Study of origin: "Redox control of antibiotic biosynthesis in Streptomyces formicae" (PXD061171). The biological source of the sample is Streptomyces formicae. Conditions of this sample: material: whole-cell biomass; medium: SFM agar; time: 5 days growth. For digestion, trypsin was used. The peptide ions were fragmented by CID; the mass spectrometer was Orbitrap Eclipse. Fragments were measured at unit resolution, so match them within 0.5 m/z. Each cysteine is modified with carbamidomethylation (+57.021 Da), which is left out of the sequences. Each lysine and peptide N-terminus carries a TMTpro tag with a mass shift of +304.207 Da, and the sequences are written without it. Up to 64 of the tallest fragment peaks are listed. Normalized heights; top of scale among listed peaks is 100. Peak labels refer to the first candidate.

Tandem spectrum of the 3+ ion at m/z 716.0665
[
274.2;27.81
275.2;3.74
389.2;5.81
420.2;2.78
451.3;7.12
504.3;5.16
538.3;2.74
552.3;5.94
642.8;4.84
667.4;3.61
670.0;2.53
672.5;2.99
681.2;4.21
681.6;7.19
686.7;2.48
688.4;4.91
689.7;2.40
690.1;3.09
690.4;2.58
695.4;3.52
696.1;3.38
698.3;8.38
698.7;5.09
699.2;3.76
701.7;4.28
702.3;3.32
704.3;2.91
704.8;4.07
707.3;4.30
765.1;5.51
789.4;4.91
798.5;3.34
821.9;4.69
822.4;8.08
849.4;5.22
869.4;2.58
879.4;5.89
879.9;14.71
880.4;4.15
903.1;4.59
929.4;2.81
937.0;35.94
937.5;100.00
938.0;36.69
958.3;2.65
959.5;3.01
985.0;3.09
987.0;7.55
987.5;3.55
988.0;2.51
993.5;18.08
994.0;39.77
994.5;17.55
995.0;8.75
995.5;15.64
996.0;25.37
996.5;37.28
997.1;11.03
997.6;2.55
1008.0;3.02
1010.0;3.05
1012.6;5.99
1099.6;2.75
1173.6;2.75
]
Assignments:
m/z 274.2: y2 +VR
m/z 389.2: y3 +D
m/z 504.3: y4 +D
m/z 667.4: b3 +NFT
m/z 798.5: b4 +M
m/z 869.4: b5 +A
m/z 822.4: b9²⁺
m/z 879.9: b10²⁺ +D
m/z 937.5: b11²⁺ +D
m/z 538.3: a2
Candidate peptides:
1. NFTMAIIKDDDVR, highly likely, 90%
Elemental formula: C82[13C]14H158N20[15N]4O28S
Calculated monoisotopic mass: 2145.1749 Da
Precursor mass error: +1.3 ppm
Intensity explained: 29%
Cleavages seen: 6 of 12
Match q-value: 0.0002
From protein: Nickel ABC transporter, periplasmic nickel-binding protein nikA2 (KY5_0784c, A0A291Q2H3)
Location: 225-237
Species: Streptomyces formicae
Observed mass: 2145.178 Da